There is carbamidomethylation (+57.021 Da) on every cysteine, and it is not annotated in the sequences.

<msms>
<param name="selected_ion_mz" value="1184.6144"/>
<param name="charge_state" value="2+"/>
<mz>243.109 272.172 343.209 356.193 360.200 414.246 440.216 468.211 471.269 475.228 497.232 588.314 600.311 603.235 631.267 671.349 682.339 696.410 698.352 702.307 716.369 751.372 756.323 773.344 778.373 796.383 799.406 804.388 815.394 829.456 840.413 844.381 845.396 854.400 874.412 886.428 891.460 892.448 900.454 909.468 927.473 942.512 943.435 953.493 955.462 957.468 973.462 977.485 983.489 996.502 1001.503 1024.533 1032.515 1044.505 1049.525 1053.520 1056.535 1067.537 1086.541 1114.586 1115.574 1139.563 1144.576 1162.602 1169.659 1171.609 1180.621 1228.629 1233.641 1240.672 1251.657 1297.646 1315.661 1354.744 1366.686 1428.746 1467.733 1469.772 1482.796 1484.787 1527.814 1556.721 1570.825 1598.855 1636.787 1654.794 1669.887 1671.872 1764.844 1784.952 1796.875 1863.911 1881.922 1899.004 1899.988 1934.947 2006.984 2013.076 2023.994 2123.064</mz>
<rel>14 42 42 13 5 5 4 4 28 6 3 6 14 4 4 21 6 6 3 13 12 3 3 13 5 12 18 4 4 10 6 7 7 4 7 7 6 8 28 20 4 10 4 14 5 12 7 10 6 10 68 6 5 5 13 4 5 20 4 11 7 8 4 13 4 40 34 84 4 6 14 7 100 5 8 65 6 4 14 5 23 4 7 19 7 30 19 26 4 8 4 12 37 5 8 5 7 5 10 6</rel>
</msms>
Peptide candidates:
  NQILN[+0.9840]LTTDNANILLQIDNAR	0.70
  NQILNLTTDNANILLQIDNAR isolated at M+1	0.15
Organism: Homo sapiens
Neutral mass: 2367.214 Da
What each peak is under the best match:
mz,ion
243.109,b2
356.193,b3
360.200,y3
475.228,y4
588.314,y5
698.352,y6-H2O
716.369,y6
829.456,y7
996.502,b9-H2O
1169.659,y10
1354.744,y12
1469.772,y13
1570.825,y14
1671.872,y15
1784.952,y16
1899.988,y17
2013.076,y18

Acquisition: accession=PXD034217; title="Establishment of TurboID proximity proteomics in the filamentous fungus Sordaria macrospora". Taxonomy: Sordaria macrospora. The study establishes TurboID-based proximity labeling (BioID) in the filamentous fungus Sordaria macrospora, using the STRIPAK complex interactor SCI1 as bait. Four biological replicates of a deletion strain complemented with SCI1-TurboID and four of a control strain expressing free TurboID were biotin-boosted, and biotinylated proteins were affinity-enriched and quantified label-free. Sample details: material: mycelium; medium: Sordaria Westergaard's medium with 50 nM biotin and 40 mg/L arginine; time: 4 days growth; treatment: biotin boost 10 µM, 30 min; extract: biotin affinity purification (Strep-Tactin). Peptides were generated by digestion with trypsin. Mass spectrometer used: Q Exactive HF. These are deconvoluted peaks, so an ion of higher charge, the precursor included, can appear at its 1+ m/z.